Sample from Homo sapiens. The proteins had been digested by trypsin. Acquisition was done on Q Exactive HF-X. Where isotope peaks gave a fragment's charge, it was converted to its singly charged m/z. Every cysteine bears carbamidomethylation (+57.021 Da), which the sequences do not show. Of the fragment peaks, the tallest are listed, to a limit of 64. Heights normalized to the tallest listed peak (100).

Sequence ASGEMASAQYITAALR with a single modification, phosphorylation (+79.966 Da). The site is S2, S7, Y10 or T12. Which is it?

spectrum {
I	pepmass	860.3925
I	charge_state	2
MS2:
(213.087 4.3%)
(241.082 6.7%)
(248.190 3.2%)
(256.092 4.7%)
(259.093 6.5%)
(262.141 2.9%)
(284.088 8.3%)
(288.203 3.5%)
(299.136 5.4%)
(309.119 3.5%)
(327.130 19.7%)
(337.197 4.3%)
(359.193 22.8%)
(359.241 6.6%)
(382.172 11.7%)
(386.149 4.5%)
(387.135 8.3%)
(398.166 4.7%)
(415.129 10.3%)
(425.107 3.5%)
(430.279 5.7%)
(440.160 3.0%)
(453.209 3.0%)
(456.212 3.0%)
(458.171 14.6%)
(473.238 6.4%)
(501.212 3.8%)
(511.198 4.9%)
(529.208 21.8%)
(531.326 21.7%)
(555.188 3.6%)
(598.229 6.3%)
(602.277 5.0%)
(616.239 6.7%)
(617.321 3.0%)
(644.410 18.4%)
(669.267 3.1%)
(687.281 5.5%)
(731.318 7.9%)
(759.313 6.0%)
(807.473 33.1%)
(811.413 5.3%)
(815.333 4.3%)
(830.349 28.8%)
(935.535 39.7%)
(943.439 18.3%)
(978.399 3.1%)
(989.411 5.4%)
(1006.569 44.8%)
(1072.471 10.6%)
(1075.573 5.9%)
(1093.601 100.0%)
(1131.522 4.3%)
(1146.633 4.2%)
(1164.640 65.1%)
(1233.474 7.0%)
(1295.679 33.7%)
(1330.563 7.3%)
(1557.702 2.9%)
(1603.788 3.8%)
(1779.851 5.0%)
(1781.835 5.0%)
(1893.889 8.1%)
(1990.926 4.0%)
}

Position of the modification: S2. Written out: AS[Phospho]GEMASAQYITAALR. The modification must be on S2, not on S7, to fit y10 at 1093.601, y11 at 1164.640 and y12 at 1295.679. Checked against y9 at 1006.569, y10 at 1093.601 and y11 at 1164.640: S2 fits, no fit for Y10. Supporting ion data: y9 at 1006.569, y10 at 1093.601 and y11 at 1164.640. Fit: S2, not T12.

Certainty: 99%
Peak identities:
1093.60: y10
1164.64: y11
1006.57: y9
935.54: y8
1295.68: y12
807.47: y7
529.21: b6-H3PO4
531.33: y5
327.13: b4-H3PO4
644.41: y6
458.17: b5-H3PO4
616.24: b7-H3PO4
359.24: y3
430.28: y4
687.28: b8-H3PO4
811.41: precursor-H3PO4(2+)
815.33: b9-H3PO4
1146.63: y11-H2O
288.20: y2
425.11: b4
978.40: b10-H3PO4